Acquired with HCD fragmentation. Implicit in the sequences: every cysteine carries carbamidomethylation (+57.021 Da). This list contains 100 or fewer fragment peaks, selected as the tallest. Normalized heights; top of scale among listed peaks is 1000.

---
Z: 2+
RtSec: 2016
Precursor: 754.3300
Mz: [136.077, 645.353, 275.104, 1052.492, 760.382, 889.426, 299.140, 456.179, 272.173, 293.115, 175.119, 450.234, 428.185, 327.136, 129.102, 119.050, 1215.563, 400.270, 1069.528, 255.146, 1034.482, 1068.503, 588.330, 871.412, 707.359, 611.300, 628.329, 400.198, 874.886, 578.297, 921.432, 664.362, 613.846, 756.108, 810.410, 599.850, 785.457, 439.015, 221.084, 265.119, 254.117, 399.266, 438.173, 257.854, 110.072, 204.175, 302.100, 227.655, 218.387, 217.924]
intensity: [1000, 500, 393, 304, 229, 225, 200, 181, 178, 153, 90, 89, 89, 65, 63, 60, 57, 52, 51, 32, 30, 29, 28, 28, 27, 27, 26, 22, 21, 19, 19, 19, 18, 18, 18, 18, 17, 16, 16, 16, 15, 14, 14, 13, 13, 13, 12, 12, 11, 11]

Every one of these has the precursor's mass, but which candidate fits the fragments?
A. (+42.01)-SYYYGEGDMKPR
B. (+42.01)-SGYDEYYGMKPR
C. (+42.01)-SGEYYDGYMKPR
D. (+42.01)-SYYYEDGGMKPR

Answer: D
Matching b and y ions: 8 for A, 4 for B, 3 for C and 11 for D.

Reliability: 99%
What each peak is:
m/z 136.077: Imm-Y
m/z 175.119: y1
m/z 255.146: y2-NH3
m/z 265.119: a2
m/z 272.173: y2
m/z 275.104: b2-H2O
m/z 293.115: b2
m/z 299.140: int(YY-CO)
m/z 302.100: int(EDG)
m/z 327.136: int(YY)
m/z 400.270: y3
m/z 428.185: a3
m/z 438.173: b3-H2O
m/z 456.179: b3
m/z 588.330: y5
m/z 628.329: y6-NH3
m/z 645.353: y6
m/z 760.382: y7
m/z 871.412: y8-H2O
m/z 889.426: y8
m/z 1034.482: y9-H2O
m/z 1052.492: y9
m/z 1215.563: y10